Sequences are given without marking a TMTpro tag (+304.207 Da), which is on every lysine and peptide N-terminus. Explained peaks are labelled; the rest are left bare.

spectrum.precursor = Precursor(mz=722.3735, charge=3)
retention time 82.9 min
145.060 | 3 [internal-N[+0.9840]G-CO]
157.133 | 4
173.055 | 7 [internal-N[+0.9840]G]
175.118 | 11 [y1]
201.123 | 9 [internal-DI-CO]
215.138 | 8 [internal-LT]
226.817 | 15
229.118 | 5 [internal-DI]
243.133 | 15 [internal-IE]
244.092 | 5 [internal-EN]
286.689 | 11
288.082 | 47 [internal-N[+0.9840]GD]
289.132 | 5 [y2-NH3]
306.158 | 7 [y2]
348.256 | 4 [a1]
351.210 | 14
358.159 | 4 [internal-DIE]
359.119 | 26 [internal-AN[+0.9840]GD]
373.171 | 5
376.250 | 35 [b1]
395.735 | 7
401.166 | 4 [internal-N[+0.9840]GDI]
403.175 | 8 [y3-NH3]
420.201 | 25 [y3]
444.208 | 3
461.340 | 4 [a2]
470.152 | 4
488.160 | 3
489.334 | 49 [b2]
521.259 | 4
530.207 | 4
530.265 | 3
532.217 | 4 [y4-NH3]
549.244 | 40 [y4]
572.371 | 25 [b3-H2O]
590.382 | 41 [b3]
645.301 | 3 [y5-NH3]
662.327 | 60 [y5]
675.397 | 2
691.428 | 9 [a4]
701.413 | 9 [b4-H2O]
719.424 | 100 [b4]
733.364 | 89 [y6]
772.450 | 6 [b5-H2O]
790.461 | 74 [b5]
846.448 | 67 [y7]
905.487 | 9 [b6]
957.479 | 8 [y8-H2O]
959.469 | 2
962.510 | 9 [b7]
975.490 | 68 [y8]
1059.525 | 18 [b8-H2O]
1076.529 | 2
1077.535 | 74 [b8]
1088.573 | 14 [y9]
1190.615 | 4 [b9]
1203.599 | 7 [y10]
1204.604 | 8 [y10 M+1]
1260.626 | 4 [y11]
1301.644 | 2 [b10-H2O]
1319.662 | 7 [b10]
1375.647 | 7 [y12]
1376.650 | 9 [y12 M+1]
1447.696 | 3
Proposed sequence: ALTEAN[+0.9840]GDIELAIENMR
Probability: 0.99
Molecular formula: C85[13C]7H154N22[15N]2O33S
Precursor mass error: -0.9 ppm
Share of listed intensity explained: 92%
Bonds covered: 16 of 16
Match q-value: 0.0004
Observed mass: 2164.099 Da

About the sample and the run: Digestion was done with trypsin. MS/MS acquired on Orbitrap Fusion Lumos.